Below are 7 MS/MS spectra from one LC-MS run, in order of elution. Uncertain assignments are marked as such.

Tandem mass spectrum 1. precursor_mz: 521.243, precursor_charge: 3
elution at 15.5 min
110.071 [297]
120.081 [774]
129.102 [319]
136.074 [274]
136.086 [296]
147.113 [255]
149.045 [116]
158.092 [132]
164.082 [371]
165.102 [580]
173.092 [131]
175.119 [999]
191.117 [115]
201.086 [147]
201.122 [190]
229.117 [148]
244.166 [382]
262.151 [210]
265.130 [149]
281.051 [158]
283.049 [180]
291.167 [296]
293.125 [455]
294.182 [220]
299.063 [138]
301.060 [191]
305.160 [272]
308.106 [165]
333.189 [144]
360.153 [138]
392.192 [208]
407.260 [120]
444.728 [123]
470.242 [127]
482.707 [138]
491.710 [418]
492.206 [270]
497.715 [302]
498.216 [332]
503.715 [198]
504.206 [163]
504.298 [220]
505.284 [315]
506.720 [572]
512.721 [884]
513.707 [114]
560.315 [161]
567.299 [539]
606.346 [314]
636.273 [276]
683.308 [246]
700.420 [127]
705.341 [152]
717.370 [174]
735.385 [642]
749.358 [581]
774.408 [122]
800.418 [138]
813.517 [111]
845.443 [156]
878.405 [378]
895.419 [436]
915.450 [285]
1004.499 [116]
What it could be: none found

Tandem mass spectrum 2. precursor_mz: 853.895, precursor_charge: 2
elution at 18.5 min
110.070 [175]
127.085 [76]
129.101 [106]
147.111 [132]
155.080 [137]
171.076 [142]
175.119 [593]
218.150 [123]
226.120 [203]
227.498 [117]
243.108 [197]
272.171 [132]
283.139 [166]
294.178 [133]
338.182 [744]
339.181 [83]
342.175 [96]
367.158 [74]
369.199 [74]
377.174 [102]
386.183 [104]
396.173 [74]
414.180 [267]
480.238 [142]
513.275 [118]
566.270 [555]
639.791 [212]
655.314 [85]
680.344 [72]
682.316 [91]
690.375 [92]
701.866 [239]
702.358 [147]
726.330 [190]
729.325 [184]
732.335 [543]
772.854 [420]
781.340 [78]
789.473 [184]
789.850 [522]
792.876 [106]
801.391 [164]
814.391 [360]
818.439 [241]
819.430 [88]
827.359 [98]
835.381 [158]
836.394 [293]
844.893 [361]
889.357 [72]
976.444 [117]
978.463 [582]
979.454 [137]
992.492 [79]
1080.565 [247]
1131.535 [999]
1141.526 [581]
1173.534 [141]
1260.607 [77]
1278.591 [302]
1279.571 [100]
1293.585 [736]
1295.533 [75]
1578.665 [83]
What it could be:
  KN(deam)GQHYC(cam)GASLISDR (prob. 99%)
Identified fragments:
110.070 [175] [immonium H]
127.085 [76] [?]
129.101 [106] [?]
147.111 [132] [?]
155.080 [137] [?]
171.076 [142] [?]
175.119 [593] [y_1]
218.150 [123] [?]
226.120 [203] [b_2-H2O]
227.498 [117] [?]
243.108 [197] [?]
272.171 [132] [?]
283.139 [166] [b_3-H2O]
294.178 [133] [?]
338.182 [744] [?]
339.181 [83] [?]
342.175 [96] [?]
367.158 [74] [?]
369.199 [74] [?]
377.174 [102] [y_3]
386.183 [104] [?]
396.173 [74] [?]
414.180 [267] [?]
480.238 [142] [?]
513.275 [118] [?]
566.270 [555] [b_5]
639.791 [212] [y_11(2+)]
655.314 [85] [?]
680.344 [72] [?]
682.316 [91] [?]
690.375 [92] [y_6]
701.866 [239] [?]
702.358 [147] [?]
726.330 [190] [?]
729.325 [184] [b_6]
732.335 [543] [y_13(2+)]
772.854 [420] [?]
781.340 [78] [y_14-NH3(2+)]
789.473 [184] [?]
789.850 [522] [y_14(2+)]
792.876 [106] [?]
801.391 [164] [?]
814.391 [360] [?]
818.439 [241] [y_8]
819.430 [88] [?]
827.359 [98] [?]
835.381 [158] [?]
836.394 [293] [?]
844.893 [361] [prec-H2O(2+)]
889.357 [72] [b_7]
976.444 [117] [?]
978.463 [582] [y_9]
979.454 [137] [?]
992.492 [79] [?]
1080.565 [247] [?]
1131.535 [999] [?]
1141.526 [581] [y_10]
1173.534 [141] [?]
1260.607 [77] [?]
1278.591 [302] [y_11]
1279.571 [100] [?]
1293.585 [736] [?]
1295.533 [75] [?]
1578.665 [83] [?]

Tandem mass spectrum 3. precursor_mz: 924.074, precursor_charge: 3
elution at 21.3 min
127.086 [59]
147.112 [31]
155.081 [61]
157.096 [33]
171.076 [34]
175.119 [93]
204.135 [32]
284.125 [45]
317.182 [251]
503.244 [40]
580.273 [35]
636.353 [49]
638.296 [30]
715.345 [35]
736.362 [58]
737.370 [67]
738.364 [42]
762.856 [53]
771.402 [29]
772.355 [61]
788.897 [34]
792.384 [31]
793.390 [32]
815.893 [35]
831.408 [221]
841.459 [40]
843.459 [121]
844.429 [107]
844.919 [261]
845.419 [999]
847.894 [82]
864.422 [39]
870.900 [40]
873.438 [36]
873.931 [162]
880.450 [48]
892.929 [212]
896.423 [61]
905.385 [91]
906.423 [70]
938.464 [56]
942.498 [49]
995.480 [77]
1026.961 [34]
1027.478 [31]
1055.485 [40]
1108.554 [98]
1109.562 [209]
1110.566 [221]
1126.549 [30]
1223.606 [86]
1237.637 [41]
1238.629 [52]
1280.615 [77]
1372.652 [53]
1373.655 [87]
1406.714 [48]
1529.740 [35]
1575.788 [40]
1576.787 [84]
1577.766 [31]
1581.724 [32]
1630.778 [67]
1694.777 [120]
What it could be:
  EWSQEGPAGSPADC(cam)PEEPSKTPEQR as its M+1 isotope (prob. 60%)
  something unlisted (prob. 40%)
Identified fragments:
127.086 [59] [?]
147.112 [31] [?]
155.081 [61] [?]
157.096 [33] [?]
171.076 [34] [?]
175.119 [93] [y_1]
204.135 [32] [?]
284.125 [45] [?]
317.182 [251] [?]
503.244 [40] [?]
580.273 [35] [?]
636.353 [49] [?]
638.296 [30] [?]
715.345 [35] [?]
736.362 [58] [?]
737.370 [67] [?]
738.364 [42] [?]
762.856 [53] [?]
771.402 [29] [?]
772.355 [61] [?]
788.897 [34] [?]
792.384 [31] [?]
793.390 [32] [?]
815.893 [35] [?]
831.408 [221] [?]
841.459 [40] [?]
843.459 [121] [?]
844.429 [107] [?]
844.919 [261] [?]
845.419 [999] [?]
847.894 [82] [?]
864.422 [39] [?]
870.900 [40] [y_15(2+)]
873.438 [36] [?]
873.931 [162] [?]
880.450 [48] [?]
892.929 [212] [?]
896.423 [61] [?]
905.385 [91] [?]
906.423 [70] [?]
938.464 [56] [?]
942.498 [49] [y_8]
995.480 [77] [?]
1026.961 [34] [y_19(2+)]
1027.478 [31] [?]
1055.485 [40] [y_20(2+)]
1108.554 [98] [?]
1109.562 [209] [?]
1110.566 [221] [?]
1126.549 [30] [?]
1223.606 [86] [?]
1237.637 [41] [?]
1238.629 [52] [?]
1280.615 [77] [y_11-NH3]
1372.652 [53] [?]
1373.655 [87] [?]
1406.714 [48] [?]
1529.740 [35] [?]
1575.788 [40] [?]
1576.787 [84] [?]
1577.766 [31] [?]
1581.724 [32] [?]
1630.778 [67] [?]
1694.777 [120] [?]

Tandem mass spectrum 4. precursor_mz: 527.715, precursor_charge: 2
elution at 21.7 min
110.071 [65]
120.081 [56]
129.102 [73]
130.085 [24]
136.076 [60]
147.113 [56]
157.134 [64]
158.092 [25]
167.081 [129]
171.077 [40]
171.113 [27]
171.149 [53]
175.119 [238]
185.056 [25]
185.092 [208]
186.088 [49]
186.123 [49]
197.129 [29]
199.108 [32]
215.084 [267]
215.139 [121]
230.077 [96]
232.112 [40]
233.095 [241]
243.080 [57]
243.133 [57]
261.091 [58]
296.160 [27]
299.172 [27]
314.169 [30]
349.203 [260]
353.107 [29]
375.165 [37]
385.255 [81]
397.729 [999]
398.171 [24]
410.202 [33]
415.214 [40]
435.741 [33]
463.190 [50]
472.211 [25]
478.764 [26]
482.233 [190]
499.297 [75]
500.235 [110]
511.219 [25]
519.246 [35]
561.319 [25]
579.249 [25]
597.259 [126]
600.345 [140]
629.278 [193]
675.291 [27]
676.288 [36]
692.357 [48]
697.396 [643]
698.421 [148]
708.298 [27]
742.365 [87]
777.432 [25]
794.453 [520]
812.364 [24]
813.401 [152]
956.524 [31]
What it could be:
  C(pyrocam)VNTDGSYR (prob. 55%)
  something unlisted (prob. 45%)
Identified fragments:
110.071 [65] [?]
120.081 [56] [?]
129.102 [73] [?]
130.085 [24] [?]
136.076 [60] [immonium Y]
147.113 [56] [?]
157.134 [64] [?]
158.092 [25] [y_1-NH3]
167.081 [129] [?]
171.077 [40] [?]
171.113 [27] [?]
171.149 [53] [?]
175.119 [238] [y_1]
185.056 [25] [?]
185.092 [208] [?]
186.088 [49] [?]
186.123 [49] [?]
197.129 [29] [?]
199.108 [32] [?]
215.084 [267] [a_2]
215.139 [121] [?]
230.077 [96] [?]
232.112 [40] [?]
233.095 [241] [?]
243.080 [57] [b_2]
243.133 [57] [?]
261.091 [58] [?]
296.160 [27] [?]
299.172 [27] [?]
314.169 [30] [?]
349.203 [260] [?]
353.107 [29] [?]
375.165 [37] [?]
385.255 [81] [?]
397.729 [999] [?]
398.171 [24] [y_7-NH3(2+)]
410.202 [33] [?]
415.214 [40] [?]
435.741 [33] [?]
463.190 [50] [?]
472.211 [25] [?]
478.764 [26] [?]
482.233 [190] [y_4]
499.297 [75] [?]
500.235 [110] [?]
511.219 [25] [?]
519.246 [35] [?]
561.319 [25] [?]
579.249 [25] [y_5-H2O]
597.259 [126] [y_5]
600.345 [140] [?]
629.278 [193] [?]
675.291 [27] [?]
676.288 [36] [?]
692.357 [48] [?]
697.396 [643] [?]
698.421 [148] [?]
708.298 [27] [?]
742.365 [87] [?]
777.432 [25] [?]
794.453 [520] [?]
812.364 [24] [y_7]
813.401 [152] [?]
956.524 [31] [?]

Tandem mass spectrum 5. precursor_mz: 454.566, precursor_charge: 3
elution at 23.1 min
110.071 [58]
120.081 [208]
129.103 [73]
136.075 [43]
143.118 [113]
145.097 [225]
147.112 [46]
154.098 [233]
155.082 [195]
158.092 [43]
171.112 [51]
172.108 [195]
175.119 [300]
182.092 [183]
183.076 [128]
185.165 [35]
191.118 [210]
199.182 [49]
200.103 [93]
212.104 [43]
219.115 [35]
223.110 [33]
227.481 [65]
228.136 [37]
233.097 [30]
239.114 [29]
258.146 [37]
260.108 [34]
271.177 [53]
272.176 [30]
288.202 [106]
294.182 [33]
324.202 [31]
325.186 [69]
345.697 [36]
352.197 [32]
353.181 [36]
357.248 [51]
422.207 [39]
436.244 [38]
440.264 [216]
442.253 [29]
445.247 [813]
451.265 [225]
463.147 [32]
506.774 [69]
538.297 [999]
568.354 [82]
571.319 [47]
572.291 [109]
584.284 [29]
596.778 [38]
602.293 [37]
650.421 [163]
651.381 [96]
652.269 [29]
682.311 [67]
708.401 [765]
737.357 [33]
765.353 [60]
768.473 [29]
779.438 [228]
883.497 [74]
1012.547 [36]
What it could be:
  AFMEDSLKPAPR (prob. 75%)
  something unlisted (prob. 25%)
Identified fragments:
110.071 [58] [?]
120.081 [208] [immonium F]
129.103 [73] [?]
136.075 [43] [?]
143.118 [113] [?]
145.097 [225] [?]
147.112 [46] [?]
154.098 [233] [?]
155.082 [195] [?]
158.092 [43] [y_1-NH3]
171.112 [51] [?]
172.108 [195] [y_3(2+)]
175.119 [300] [y_1]
182.092 [183] [?]
183.076 [128] [?]
185.165 [35] [?]
191.118 [210] [a_2]
199.182 [49] [?]
200.103 [93] [?]
212.104 [43] [?]
219.115 [35] [b_2]
223.110 [33] [?]
227.481 [65] [?]
228.136 [37] [?]
233.097 [30] [?]
239.114 [29] [?]
258.146 [37] [?]
260.108 [34] [?]
271.177 [53] [?]
272.176 [30] [y_2]
288.202 [106] [?]
294.182 [33] [?]
324.202 [31] [?]
325.186 [69] [?]
345.697 [36] [?]
352.197 [32] [?]
353.181 [36] [?]
357.248 [51] [?]
422.207 [39] [?]
436.244 [38] [?]
440.264 [216] [y_4]
442.253 [29] [y_8(2+)]
445.247 [813] [?]
451.265 [225] [?]
463.147 [32] [int. MEDS]
506.774 [69] [y_9(2+)]
538.297 [999] [?]
568.354 [82] [y_5]
571.319 [47] [?]
572.291 [109] [y_10(2+)]
584.284 [29] [?]
596.778 [38] [?]
602.293 [37] [?]
650.421 [163] [?]
651.381 [96] [?]
652.269 [29] [?]
682.311 [67] [?]
708.401 [765] [?]
737.357 [33] [?]
765.353 [60] [?]
768.473 [29] [y_7]
779.438 [228] [?]
883.497 [74] [y_8]
1012.547 [36] [y_9]

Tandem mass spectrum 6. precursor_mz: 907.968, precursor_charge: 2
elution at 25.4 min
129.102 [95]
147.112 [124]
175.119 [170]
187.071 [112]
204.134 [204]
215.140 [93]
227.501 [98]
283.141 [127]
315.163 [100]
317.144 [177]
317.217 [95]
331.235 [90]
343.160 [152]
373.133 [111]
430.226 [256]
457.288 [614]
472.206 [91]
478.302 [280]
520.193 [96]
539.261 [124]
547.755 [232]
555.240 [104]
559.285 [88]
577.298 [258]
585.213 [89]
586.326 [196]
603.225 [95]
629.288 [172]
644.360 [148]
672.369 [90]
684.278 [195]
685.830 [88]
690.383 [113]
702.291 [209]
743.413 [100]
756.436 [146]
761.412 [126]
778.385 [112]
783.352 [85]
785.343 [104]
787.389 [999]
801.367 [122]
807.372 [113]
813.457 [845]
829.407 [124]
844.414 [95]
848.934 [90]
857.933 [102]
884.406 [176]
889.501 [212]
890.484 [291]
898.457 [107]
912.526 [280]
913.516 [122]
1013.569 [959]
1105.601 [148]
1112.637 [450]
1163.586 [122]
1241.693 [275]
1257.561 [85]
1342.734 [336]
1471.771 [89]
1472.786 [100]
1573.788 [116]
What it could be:
  VGGEETEVTVGGLEPGRK as its M+1 isotope (prob. 99%)
Identified fragments:
129.102 [95] [a_2]
147.112 [124] [y_1]
175.119 [170] [?]
187.071 [112] [int. GE]
204.134 [204] [?]
215.140 [93] [?]
227.501 [98] [?]
283.141 [127] [?]
315.163 [100] [?]
317.144 [177] [?]
317.217 [95] [?]
331.235 [90] [?]
343.160 [152] [b_4]
373.133 [111] [int. GGEE]
430.226 [256] [?]
457.288 [614] [y_4]
472.206 [91] [b_5]
478.302 [280] [?]
520.193 [96] [?]
539.261 [124] [?]
547.755 [232] [?]
555.240 [104] [b_6-H2O]
559.285 [88] [?]
577.298 [258] [?]
585.213 [89] [?]
586.326 [196] [y_5]
603.225 [95] [?]
629.288 [172] [?]
644.360 [148] [?]
672.369 [90] [?]
684.278 [195] [b_7-H2O]
685.830 [88] [?]
690.383 [113] [?]
702.291 [209] [b_7]
743.413 [100] [?]
756.436 [146] [y_7]
761.412 [126] [?]
778.385 [112] [?]
783.352 [85] [b_8-H2O]
785.343 [104] [?]
787.389 [999] [?]
801.367 [122] [b_8]
807.372 [113] [?]
813.457 [845] [y_8]
829.407 [124] [y_16(2+)]
844.414 [95] [?]
848.934 [90] [y_17-H2O(2+)]
857.933 [102] [y_17(2+)]
884.406 [176] [b_9-H2O]
889.501 [212] [?]
890.484 [291] [?]
898.457 [107] [prec-H2O(2+)]
912.526 [280] [y_9]
913.516 [122] [?]
1013.569 [959] [y_10]
1105.601 [148] [?]
1112.637 [450] [y_11]
1163.586 [122] [?]
1241.693 [275] [y_12]
1257.561 [85] [?]
1342.734 [336] [y_13]
1471.771 [89] [y_14]
1472.786 [100] [y_14 iso1]
1573.788 [116] [?]

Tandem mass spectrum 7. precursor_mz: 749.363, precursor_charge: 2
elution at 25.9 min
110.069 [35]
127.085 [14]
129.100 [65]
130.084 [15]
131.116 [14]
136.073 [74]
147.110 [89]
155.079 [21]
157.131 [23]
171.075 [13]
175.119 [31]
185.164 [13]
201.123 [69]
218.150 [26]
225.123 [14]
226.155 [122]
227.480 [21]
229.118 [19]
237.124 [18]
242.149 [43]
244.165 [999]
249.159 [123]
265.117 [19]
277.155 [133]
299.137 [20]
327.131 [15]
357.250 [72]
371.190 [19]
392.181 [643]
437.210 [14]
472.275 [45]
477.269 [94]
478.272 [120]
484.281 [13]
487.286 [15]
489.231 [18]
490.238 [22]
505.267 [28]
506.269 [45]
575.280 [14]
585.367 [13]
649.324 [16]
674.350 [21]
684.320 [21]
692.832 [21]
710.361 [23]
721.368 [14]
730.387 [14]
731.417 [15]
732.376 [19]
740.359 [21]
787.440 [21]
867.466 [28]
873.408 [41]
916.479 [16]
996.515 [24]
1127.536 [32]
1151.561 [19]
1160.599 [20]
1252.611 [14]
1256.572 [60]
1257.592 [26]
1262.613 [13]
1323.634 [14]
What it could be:
  LQEMEGPSVSVTAK + a sodium ion in place of a proton (+21.982 Da) (site open) (prob. 40%)
  something unlisted (prob. 60%)
Identified fragments:
110.069 [35] [?]
127.085 [14] [?]
129.100 [65] [?]
130.084 [15] [y_1-NH3]
131.116 [14] [?]
136.073 [74] [?]
147.110 [89] [y_1]
155.079 [21] [?]
157.131 [23] [?]
171.075 [13] [?]
175.119 [31] [?]
185.164 [13] [?]
201.123 [69] [y_2-NH3]
218.150 [26] [y_2]
225.123 [14] [b_2-NH3]
226.155 [122] [?]
227.480 [21] [?]
229.118 [19] [?]
237.124 [18] [?]
242.149 [43] [b_2]
244.165 [999] [?]
249.159 [123] [?]
265.117 [19] [?]
277.155 [133] [?]
299.137 [20] [?]
327.131 [15] [?]
357.250 [72] [?]
371.190 [19] [b_3]
392.181 [643] [?]
437.210 [14] [?]
472.275 [45] [?]
477.269 [94] [?]
478.272 [120] [?]
484.281 [13] [?]
487.286 [15] [y_5-H2O]
489.231 [18] [?]
490.238 [22] [y_10-NH3(2+)]
505.267 [28] [?]
506.269 [45] [?]
575.280 [14] [?]
585.367 [13] [?]
649.324 [16] [?]
674.350 [21] [?]
684.320 [21] [y_13-NH3(2+)]
692.832 [21] [y_13(2+)]
710.361 [23] [?]
721.368 [14] [?]
730.387 [14] [?]
731.417 [15] [?]
732.376 [19] [?]
740.359 [21] [prec-H2O(2+)]
787.440 [21] [?]
867.466 [28] [?]
873.408 [41] [?]
916.479 [16] [?]
996.515 [24] [y_10]
1127.536 [32] [y_11]
1151.561 [19] [?]
1160.599 [20] [?]
1252.611 [14] [?]
1256.572 [60] [y_12]
1257.592 [26] [?]
1262.613 [13] [?]
1323.634 [14] [?]

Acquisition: The sample under study is from Bos taurus. Sample conditions: strain: Holstein; material: rumen epithelium. enzyme=trypsin. The measurements used Q Exactive HF as the mass spectrometer and HCD for fragmentation.